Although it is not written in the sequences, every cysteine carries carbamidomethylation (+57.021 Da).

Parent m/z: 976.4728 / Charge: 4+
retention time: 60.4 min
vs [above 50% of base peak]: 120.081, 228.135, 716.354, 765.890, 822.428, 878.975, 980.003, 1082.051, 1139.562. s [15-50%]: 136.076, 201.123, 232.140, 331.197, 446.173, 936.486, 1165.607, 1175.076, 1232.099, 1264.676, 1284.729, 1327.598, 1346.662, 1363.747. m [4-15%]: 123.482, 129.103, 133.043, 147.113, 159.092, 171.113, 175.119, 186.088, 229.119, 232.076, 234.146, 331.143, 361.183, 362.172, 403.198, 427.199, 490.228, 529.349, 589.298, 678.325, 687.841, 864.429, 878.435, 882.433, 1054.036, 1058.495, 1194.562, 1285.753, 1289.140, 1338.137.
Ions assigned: F immonium (120.081), C(cam) immonium (133.043), Y immonium (136.076), b2+ (171.113), y1+ (175.119), int NA (186.088), int DL-CO (201.123), int LN (228.135), int DL (229.119), int CA (232.076), y2+ (232.140), int VCA (331.143), y3+ (361.183), b4-H2O+ (403.198), int CAVD (446.173), y4+ (490.228), b7-H2O+ (678.325), y12++ (687.841), y13++ (716.354), y14++ (765.890), y15++ (822.428), b9-H2O+ (864.429), y16++ (878.975), b9+ (882.433), y17++ (936.486), y18++ (980.003), y20++ (1082.051), y21++ (1139.562), y22++ (1175.076), b12-H2O+ (1194.562), y23++ (1232.099), b13+ (1327.598)
Leading candidate: LGSYFGASVCAVDLNADGFSDLLVGAPMQSTIREEGR
Confidence in the match: 99%
PTMs: only the fixed ones; Theoretical neutral mass: 3901.8615 Da; Error: +0.2 ppm; Cleavages seen: 18 of 36; Protein's organism: Homo sapiens

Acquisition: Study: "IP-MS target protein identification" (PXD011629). Antibody cross-linked to CNBr-activated Sepharose 4B, pull-down from membrane or nuclear extracts; target band excised from Coomassie-stained SDS-PAGE, in-gel digested; LC-MS/MS on Q Exactive or LTQ Orbitrap Velos. The sample: material: SDS-PAGE gel band of immunoprecipitate; treatment: immunoprecipitation with monoclonal antibody; extract: antibody pull-down, in-gel digest. Enzymatic digestion was performed using trypsin. Fragmentation was done with HCD.